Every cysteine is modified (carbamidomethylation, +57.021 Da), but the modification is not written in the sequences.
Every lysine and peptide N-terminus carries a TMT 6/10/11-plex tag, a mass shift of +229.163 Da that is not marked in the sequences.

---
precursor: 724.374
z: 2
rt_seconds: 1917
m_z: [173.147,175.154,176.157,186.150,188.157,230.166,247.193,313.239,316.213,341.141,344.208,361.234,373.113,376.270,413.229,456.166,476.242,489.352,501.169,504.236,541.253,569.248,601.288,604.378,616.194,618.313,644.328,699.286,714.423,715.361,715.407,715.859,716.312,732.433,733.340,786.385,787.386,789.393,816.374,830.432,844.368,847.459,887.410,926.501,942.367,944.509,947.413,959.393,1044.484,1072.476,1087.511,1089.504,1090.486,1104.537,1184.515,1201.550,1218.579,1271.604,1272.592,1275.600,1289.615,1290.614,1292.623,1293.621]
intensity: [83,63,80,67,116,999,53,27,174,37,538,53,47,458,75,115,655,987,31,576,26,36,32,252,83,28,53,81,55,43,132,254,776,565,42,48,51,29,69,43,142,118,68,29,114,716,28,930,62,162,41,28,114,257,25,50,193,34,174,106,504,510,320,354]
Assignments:
376.270  y1 +K
489.352  y2 +L
604.378  y3 +D
732.433  y4 +Q
847.459  y5 +D
944.509  y6 +P
1104.537  y7 +C
344.208  b1 +N
504.236  b2 +C
601.288  b3 +P
716.312  b4 +D
844.368  b5 +Q
959.393  b6 +D
1072.476  b7 +L
714.423  y4-H2O
715.407  y4-NH3
830.432  y5-NH3
926.501  y6-H2O
1087.511  y7-NH3
699.286  b4-NH3
942.367  b6-NH3
316.213  a1
476.242  a2
816.374  a5
1044.484  a7
715.361  p-H2O^2+
715.859  p-NH3^2+
341.141  PDQ internal
373.113  CPD internal
456.166  PDQD internal
501.169  CPDQ internal
569.248  PDQDL internal
230.166  cleaved tag
Putative peptide: NCPDQDLK - 0.99
Modifications: only the fixed ones
Molecular formula: C55[13C]8H104N14[15N]2O20S
Bonds covered: 7 of 7
Source protein: Calcium-dependent secretion activator 1 (Cadps, Q80TJ1)
Precursor neutral mass: 1446.733 Da
Residues whose order the peaks leave open: none

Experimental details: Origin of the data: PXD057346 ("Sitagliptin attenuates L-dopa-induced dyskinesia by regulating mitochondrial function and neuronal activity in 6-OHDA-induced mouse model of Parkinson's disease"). The sample was sourced from Mus musculus. Conditions of this sample: run type: fraction series; material: striatum; mixed conditions: vehicle + L-dopa and sitagliptin + L-dopa; fraction: fraction 01. Digestion protease: trypsin. Measured on Orbitrap Exploris 240 (HCD).